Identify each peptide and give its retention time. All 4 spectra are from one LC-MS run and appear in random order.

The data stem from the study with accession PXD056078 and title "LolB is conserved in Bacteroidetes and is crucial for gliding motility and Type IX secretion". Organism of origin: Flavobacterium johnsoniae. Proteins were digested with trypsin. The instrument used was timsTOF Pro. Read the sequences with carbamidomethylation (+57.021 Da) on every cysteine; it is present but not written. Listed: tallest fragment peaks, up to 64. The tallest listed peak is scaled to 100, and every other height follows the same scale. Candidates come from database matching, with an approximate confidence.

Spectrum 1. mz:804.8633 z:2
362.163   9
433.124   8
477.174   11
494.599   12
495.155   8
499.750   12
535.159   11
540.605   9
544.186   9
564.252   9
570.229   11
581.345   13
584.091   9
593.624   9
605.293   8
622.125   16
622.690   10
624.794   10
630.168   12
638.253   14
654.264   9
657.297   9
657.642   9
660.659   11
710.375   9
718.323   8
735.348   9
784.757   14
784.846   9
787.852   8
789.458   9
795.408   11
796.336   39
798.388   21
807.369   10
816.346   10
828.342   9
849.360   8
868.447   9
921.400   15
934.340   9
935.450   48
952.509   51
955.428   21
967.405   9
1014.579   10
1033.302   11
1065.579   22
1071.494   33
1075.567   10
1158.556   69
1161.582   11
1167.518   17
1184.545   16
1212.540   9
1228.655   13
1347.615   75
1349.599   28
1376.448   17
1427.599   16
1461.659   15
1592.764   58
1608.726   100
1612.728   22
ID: FNYNDSASELASYK
Assignment confidence: secure, 99%
What each peak is: b5 at 654.264, y6 at 710.375, y8 at 868.447, y11-NH3 at 1167.518, y11 at 1184.545, b11 at 1212.540, y12 at 1347.615, y13 at 1461.659, precursor at 1608.726
RT (min): 31.5

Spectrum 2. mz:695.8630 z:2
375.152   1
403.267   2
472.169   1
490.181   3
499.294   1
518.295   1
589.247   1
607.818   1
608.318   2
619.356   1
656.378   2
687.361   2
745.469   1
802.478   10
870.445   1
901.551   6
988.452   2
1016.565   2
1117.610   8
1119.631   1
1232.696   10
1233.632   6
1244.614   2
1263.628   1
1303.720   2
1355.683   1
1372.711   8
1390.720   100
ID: SADTDVGKVDQKK
Assignment confidence: secure, 99%
What each peak is: b4 at 375.152, y3 at 403.267, b5-H2O at 472.169, b5 at 490.181, y4 at 518.295, b6 at 589.247, y11-H2O 2+ at 607.818, y11-NH3 2+ at 608.318, precursor-NH3 2+ at 687.361, y6 at 745.469, y7 at 802.478, y8 at 901.551, b10 at 988.452, y9 at 1016.565, y10 at 1117.610, b12 at 1244.614, precursor at 1390.720
RT (min): 9.3

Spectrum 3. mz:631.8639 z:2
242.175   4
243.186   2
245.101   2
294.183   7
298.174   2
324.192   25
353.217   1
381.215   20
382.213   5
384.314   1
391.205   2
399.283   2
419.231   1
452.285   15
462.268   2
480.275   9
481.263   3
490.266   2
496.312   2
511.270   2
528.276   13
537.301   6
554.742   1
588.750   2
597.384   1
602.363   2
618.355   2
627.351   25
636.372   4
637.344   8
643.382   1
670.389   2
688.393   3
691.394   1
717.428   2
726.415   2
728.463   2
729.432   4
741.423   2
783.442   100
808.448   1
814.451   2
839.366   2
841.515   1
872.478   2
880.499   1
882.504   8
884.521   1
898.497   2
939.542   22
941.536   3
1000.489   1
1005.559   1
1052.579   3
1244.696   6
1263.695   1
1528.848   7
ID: [Gln->pyro-Glu]-QVLGVGVVYAFK
Assignment confidence: secure, 99%
What each peak is: y2 at 294.183, b3 at 324.192, a4 at 353.217, b4 at 381.215, int(GVVY) at 419.231, a5 at 452.285, b5-H2O at 462.268, b5 at 480.275, y4 at 528.276, b6 at 537.301, b7-H2O at 618.355, y5 at 627.351, b7 at 636.372, b8-H2O at 717.428, y6 at 726.415, y7 at 783.442, b9-H2O at 880.499, y8 at 882.504, b9 at 898.497, y9 at 939.542
RT (min): 56.8

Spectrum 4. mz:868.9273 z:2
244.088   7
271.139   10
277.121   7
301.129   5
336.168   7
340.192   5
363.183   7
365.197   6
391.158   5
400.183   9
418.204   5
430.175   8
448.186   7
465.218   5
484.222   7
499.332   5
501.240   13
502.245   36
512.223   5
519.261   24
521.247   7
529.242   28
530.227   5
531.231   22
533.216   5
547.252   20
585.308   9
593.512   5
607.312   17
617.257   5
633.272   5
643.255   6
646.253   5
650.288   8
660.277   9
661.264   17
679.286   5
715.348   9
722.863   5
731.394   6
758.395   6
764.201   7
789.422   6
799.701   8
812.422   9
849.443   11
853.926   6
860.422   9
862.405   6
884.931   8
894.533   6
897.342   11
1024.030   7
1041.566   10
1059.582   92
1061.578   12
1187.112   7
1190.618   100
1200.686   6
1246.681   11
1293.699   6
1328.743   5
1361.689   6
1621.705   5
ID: EFNGVMPLEIMIDTK
Assignment confidence: secure, 99%
What each peak is: int(NGV) at 271.139, b2 at 277.121, y3 at 363.183, b3 at 391.158, b4-H2O at 430.175, b4 at 448.186, a5 at 519.261, b5-H2O at 529.242, b5-NH3 at 530.227, b5 at 547.252, y5 at 607.312, b6-H2O at 660.277, b6-NH3 at 661.264, y7 at 849.443, precursor-NH3 2+ at 860.422, y9-H2O at 1041.566, y9 at 1059.582, y10 at 1190.618
RT (min): 55.8